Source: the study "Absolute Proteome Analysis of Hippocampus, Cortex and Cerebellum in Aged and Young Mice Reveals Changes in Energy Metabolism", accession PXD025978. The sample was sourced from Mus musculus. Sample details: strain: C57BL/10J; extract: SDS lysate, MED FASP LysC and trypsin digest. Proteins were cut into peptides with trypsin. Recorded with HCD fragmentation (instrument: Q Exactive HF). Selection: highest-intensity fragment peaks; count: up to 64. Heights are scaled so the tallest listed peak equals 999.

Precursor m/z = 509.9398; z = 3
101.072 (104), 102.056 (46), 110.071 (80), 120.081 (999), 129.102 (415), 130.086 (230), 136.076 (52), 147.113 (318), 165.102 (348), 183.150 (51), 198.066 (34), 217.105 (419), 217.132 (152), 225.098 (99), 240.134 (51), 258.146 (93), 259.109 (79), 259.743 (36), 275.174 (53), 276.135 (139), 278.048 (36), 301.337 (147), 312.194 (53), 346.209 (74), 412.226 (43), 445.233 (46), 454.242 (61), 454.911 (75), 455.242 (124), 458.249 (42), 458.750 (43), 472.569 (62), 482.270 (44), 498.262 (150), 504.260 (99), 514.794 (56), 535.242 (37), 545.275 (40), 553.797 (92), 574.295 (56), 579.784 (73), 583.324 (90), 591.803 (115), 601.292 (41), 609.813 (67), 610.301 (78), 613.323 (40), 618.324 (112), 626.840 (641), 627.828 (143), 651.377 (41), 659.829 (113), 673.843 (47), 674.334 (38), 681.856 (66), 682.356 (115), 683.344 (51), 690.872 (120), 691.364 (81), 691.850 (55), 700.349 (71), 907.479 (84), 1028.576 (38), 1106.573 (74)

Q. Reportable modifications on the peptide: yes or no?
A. None.

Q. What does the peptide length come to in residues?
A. 13 residues in total.

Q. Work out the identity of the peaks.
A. {"Q immonium": 101.072, "E immonium": 102.056, "H immonium": 110.071, "F immonium": 120.081, "y1-18": 129.102, "y1-17": 130.086, "y1": 147.113, "int(SH)": 225.098, "y2-17": 258.146, "b2-17": 259.109, "y2": 275.174, "b2": 276.135, "y3": 346.209, "y8^2": 458.249, "y8^2+i": 458.750, "prec-17^3": 504.260, "y9^2": 514.794, "y10^2": 583.324, "b10^2": 591.803, "b11-18^2": 618.324, "y11^2": 626.840, "y12-18^2": 681.856, "b12-18^2": 682.356, "y12^2": 690.872, "b12^2": 691.364, "y9": 1028.576}

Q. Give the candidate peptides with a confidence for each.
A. FQSHIRVQGEAQK (prob. 99%)

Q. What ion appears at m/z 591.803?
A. The ion b10^2 accounts for m/z 591.803: the first 10 residues (FQSHIRVQGE), charge 2+.

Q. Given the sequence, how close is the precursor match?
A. The error is +1.4 ppm relative to the theoretical m/z of 509.9391.